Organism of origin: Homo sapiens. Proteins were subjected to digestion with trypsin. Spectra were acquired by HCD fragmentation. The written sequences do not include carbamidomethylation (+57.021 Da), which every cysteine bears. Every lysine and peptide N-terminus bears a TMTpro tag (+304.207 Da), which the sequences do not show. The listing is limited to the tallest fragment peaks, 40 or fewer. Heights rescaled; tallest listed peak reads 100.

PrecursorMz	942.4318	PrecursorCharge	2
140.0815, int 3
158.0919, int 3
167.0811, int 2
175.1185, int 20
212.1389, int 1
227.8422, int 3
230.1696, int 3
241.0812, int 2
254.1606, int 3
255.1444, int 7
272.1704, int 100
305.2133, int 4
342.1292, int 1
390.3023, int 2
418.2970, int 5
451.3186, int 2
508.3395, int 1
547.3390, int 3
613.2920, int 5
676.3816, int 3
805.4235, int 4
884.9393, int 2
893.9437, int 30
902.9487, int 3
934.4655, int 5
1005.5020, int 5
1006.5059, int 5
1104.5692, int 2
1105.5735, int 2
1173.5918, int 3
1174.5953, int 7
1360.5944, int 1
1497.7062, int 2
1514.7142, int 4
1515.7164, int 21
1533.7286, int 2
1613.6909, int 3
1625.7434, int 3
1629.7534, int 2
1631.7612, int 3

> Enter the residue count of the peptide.
Residue count: 13.

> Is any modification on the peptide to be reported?
Yes - phosphorylation on S8.

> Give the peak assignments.
175.1185 = y1 +R, 272.1704 = y2 +P, 613.2920 = y5 +PED, 418.2970 = b1 +L, 547.3390 = b2 +E, 676.3816 = b3 +E, 805.4235 = b4 +E, 934.4655 = b5 +E, 1005.5020 = b6 +A, 1104.5692 = b7 +V, 158.0919 = y1-NH3, 254.1606 = y2-H2O, 255.1444 = y2-NH3, 1173.5918 = b8-H3PO4, 1514.7142 = b11-H3PO4, 390.3023 = a1, 342.1292 = int(PED), 305.2133 = tag ion, 1006.5059 = b6+i, 1105.5735 = b7+i

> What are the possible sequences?
LEEEEAVS[+79.9663]PEDPR
Confidence: very strong

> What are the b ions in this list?
b1, b2, b3, b4, b5, b6 and b7.